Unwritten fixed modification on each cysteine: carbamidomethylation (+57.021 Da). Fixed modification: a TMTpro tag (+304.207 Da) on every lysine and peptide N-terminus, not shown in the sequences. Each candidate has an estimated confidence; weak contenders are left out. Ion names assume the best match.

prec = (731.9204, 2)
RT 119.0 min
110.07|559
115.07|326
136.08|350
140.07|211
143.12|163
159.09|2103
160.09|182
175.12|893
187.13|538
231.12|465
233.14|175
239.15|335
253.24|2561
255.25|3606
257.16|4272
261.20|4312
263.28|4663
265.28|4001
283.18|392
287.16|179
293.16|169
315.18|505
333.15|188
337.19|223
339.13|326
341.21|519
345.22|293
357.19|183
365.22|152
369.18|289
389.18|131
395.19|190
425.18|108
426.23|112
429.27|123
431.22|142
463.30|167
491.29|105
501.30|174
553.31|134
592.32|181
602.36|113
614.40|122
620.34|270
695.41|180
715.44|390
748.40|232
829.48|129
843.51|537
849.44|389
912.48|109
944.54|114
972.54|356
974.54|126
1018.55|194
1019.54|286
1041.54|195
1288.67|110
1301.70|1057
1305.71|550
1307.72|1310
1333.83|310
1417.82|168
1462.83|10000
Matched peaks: 175.12 y1 +R, 614.40 y6, 715.44 y7 +T, 843.51 y8 +Q, 972.54 y9 +E, 491.29 b1 +W, 620.34 b2 +E, 748.40 b3 +Q, 849.44 b4 +T, 1019.54 b6 +LG, 257.16 y2-NH3, 463.30 a1, 1462.83 precursor, 159.09 Imm-W
Suggested sequence: WEQTLGAVVR (99%)
Modified residues: only the fixed ones; Elemental formula: C60[13C]7H108N16[15N]2O18; Calculated mass: 1461.8265 Da; Precursor mass error: -0.1 ppm; Intensity explained: 39%; Cleavages seen: 6 of 9; Residues whose order the peaks leave open: L5-G6, A7-V9

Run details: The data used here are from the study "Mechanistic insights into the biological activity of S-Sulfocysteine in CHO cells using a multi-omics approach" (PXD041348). Sample origin: Cricetulus griseus. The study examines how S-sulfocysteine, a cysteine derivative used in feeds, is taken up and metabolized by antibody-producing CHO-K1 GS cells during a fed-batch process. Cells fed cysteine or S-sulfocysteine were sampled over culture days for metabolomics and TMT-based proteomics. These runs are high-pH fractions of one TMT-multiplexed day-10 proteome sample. Sample conditions: run type: fraction series; strain: CHO-K1 GS; material: cells; extract: tryptic peptides, high pH reversed-phase fraction; fraction: fraction 3. Protein cleavage by trypsin. Mass spectrometer used: timsTOF Pro.